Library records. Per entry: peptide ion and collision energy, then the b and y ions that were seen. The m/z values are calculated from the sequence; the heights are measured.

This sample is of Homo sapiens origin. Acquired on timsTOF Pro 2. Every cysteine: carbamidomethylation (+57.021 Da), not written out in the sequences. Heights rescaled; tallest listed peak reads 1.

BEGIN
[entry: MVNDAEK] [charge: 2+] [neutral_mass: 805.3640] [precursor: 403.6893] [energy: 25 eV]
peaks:
(276.155 0.37) "y2", (345.159 0.09) "b3", (347.193 0.28) "y3", (462.219 0.19) "y4", (576.262 1.00) "y5",
(675.331 0.58) "y6"
END

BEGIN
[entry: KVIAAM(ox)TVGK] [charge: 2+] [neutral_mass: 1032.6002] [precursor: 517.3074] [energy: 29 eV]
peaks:
(204.134 0.55) "y2", (228.171 0.74) "b2", (341.255 0.47) "b3", (404.250 0.31) "y4", (412.292 0.35) "b4",
(622.323 0.39) "y6", (630.364 0.32) "b6", (693.360 0.57) "y7", (731.412 0.39) "b7", (806.444 1.00) "y8",
(830.480 0.40) "b8", (887.502 0.21) "b9", (905.512 0.63) "y9"
END

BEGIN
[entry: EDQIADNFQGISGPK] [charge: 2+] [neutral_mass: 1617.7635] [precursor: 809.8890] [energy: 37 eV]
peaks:
(244.166 0.40) "y2", (245.077 0.48) "b2", (301.187 0.19) "y3", (373.135 1.00) "b3", (388.219 0.59) "y4",
(486.219 0.81) "b4", (501.303 0.09) "y5", (557.257 0.52) "b5", (558.325 0.55) "y6", (672.284 0.29) "b6",
(686.383 0.42) "y7", (786.326 0.35) "b7", (833.452 0.18) "y8", (933.395 0.34) "b8", (947.495 0.28) "y9",
(1061.453 0.14) "b9", (1062.521 0.51) "y10", (1118.475 0.35) "b10", (1133.559 0.52) "y11", (1231.559 0.39) "b11",
(1246.643 0.18) "y12", (1318.591 0.34) "b12"
END

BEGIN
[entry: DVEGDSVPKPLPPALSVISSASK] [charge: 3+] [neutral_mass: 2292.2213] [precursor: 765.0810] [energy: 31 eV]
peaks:
(215.103 0.22) "b2", (344.145 0.16) "b3", (392.214 0.23) "y4", (446.261 0.27) "y9²⁺", (479.246 0.30) "y5",
(512.751 0.32) "b10²⁺", (516.194 0.32) "b5", (569.293 0.32) "b11²⁺", (578.832 1.00) "y12²⁺", (592.330 0.24) "y6",
(603.226 0.33) "b6", (617.819 0.44) "b12²⁺", (635.374 0.29) "y13²⁺", (683.901 0.11) "y14²⁺", (691.398 0.18) "y7",
(701.864 0.28) "b14²⁺", (702.294 0.26) "b7", (747.948 0.33) "y15²⁺", (758.406 0.22) "b15²⁺", (778.430 0.26) "y8",
(796.475 0.52) "y16²⁺", (799.347 0.10) "b8", (801.922 0.23) "b16²⁺", (846.009 0.55) "y17²⁺", (889.525 0.22) "y18²⁺",
(891.515 0.33) "y9", (907.999 0.18) "b18²⁺", (927.442 0.31) "b9", (947.038 0.35) "y19²⁺", (951.515 0.20) "b19²⁺",
(962.552 0.29) "y10", (975.549 0.29) "y20²⁺", (1024.495 0.28) "b10", (1030.549 0.21) "b21²⁺", (1040.070 0.04) "y21²⁺",
(1059.604 0.22) "y11", (1137.579 0.24) "b11", (1156.657 0.04) "y12", (1366.794 0.09) "y14", (1402.721 0.18) "b14"
END

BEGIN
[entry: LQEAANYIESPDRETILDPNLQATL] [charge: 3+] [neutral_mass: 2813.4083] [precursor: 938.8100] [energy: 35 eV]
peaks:
(233.150 0.19) "y2", (242.150 0.53) "b2", (304.187 0.60) "y3", (371.193 0.52) "b3", (432.245 0.40) "y4",
(513.267 0.70) "b5", (545.329 0.41) "y5", (627.310 0.20) "b6", (756.425 0.45) "y7", (790.373 0.55) "b7",
(808.881 0.60) "b14²⁺", (859.405 0.43) "b15²⁺", (871.452 0.70) "y8", (891.965 0.41) "y16²⁺", (915.947 0.53) "b16²⁺",
(972.489 1.00) "b17²⁺", (984.536 0.32) "y9", (1030.003 1.00) "b18²⁺", (1032.500 0.38) "b9", (1097.620 0.20) "y10",
(1119.532 0.46) "b10", (1135.550 0.62) "b20²⁺", (1151.582 0.18) "y20²⁺", (1187.100 0.21) "y21²⁺", (1192.092 0.23) "b21²⁺",
(1216.584 0.26) "b11", (1256.122 0.61) "b22²⁺", (1287.140 0.64) "y23²⁺", (1291.640 0.70) "b23²⁺", (1342.164 0.41) "b24²⁺"
END

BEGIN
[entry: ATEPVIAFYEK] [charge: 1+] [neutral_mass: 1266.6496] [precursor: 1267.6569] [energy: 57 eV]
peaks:
(399.187 0.72) "b4", (439.219 0.60) "y3", (586.287 0.58) "y4", (611.340 0.75) "b6", (657.324 0.93) "y5",
(682.377 0.90) "b7", (770.408 0.72) "y6", (829.445 0.72) "b8", (869.477 0.54) "y7", (966.529 0.51) "y8",
(992.509 0.94) "b9", (1121.551 1.00) "b10"
END

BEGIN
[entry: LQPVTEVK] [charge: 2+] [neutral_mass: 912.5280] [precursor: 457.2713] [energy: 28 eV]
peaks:
(242.150 0.22) "b2", (246.181 0.21) "y2", (375.224 0.14) "y3", (476.271 0.50) "y4", (575.340 0.42) "y5",
(672.393 1.00) "y6", (767.430 0.11) "b7", (800.451 0.09) "y7"
END

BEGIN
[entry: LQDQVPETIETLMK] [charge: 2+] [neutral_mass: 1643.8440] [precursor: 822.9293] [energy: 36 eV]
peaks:
(242.150 0.35) "b2", (278.153 0.38) "y2", (357.177 0.31) "b3", (485.235 0.55) "b4", (492.285 0.26) "y4",
(584.304 1.00) "b5", (621.328 0.31) "y5", (734.412 0.11) "y6", (810.399 0.26) "b7", (835.459 0.34) "y7",
(911.447 0.10) "b8", (964.502 0.22) "y8", (1024.531 0.15) "b9", (1061.555 0.70) "y9", (1153.573 0.22) "b10",
(1160.623 0.07) "y10", (1254.621 0.11) "b11", (1288.682 0.15) "y11", (1367.705 0.11) "b12", (1403.709 0.11) "y12"
END

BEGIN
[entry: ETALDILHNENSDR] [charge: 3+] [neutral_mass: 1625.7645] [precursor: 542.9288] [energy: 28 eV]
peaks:
(302.135 0.33) "b3", (436.186 0.75) "y7²⁺", (492.728 0.18) "y8²⁺", (549.270 0.27) "y9²⁺", (606.784 1.00) "y10²⁺",
(620.263 0.52) "y5", (663.326 0.51) "y11²⁺", (698.844 0.43) "y12²⁺", (734.306 0.29) "y6", (749.368 0.43) "y13²⁺",
(871.365 0.36) "y7", (984.449 0.15) "y8", (1212.560 0.22) "y10"
END

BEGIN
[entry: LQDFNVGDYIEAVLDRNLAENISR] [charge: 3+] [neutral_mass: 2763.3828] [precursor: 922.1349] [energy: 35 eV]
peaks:
(242.150 0.81) "b2", (357.177 0.61) "b3", (504.245 0.24) "b4", (536.797 0.79) "y9²⁺", (594.310 0.74) "y10²⁺",
(618.288 0.66) "b5", (650.852 0.78) "y11²⁺", (700.386 0.23) "y12²⁺", (717.357 0.72) "b6", (800.426 0.50) "y14²⁺",
(889.405 0.21) "b8", (938.500 0.50) "y16²⁺", (1024.524 0.63) "y18²⁺", (1074.042 0.45) "b19²⁺", (1074.058 1.00) "y19²⁺",
(1131.080 0.57) "y20²⁺", (1204.614 0.59) "y21²⁺", (1262.127 0.93) "y22²⁺", (1294.595 0.46) "b11"
END

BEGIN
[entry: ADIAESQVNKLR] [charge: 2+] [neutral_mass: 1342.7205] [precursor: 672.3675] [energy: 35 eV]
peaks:
(288.203 0.29) "y2", (300.155 0.38) "b3", (371.193 0.35) "b4", (416.298 0.49) "y3", (500.235 0.42) "b5",
(530.341 0.63) "y4", (587.267 0.21) "b6", (629.409 0.30) "y5", (715.326 0.11) "b7", (757.468 0.34) "y6",
(814.394 0.20) "b8", (844.500 1.00) "y7", (928.437 0.24) "b9", (973.543 0.53) "y8", (1044.580 0.29) "y9",
(1056.532 0.22) "b10", (1157.664 0.18) "y10", (1169.616 0.20) "b11"
END

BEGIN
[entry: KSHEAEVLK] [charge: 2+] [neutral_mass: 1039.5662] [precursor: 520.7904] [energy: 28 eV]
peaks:
(260.197 0.19) "y2", (353.193 0.23) "b3", (359.265 0.28) "y3", (482.236 0.24) "b4", (488.308 0.40) "y4",
(553.273 0.14) "b5", (559.345 0.28) "y5", (682.315 0.41) "b6", (688.388 0.63) "y6", (781.384 1.00) "b7",
(825.446 0.38) "y7", (894.468 0.53) "b8", (912.479 0.27) "y8"
END

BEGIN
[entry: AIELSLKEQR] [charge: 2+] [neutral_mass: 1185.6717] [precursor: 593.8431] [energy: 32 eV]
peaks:
(303.178 0.14) "y2", (314.171 0.39) "b3", (427.255 0.08) "b4", (432.220 0.20) "y3", (514.287 0.14) "b5",
(560.315 0.16) "y4", (627.371 0.05) "b6", (673.399 0.22) "y5", (760.431 1.00) "y6", (873.515 0.18) "y7",
(884.509 0.14) "b8", (1002.558 0.73) "y8", (1012.567 0.06) "b9", (1115.642 0.12) "y9"
END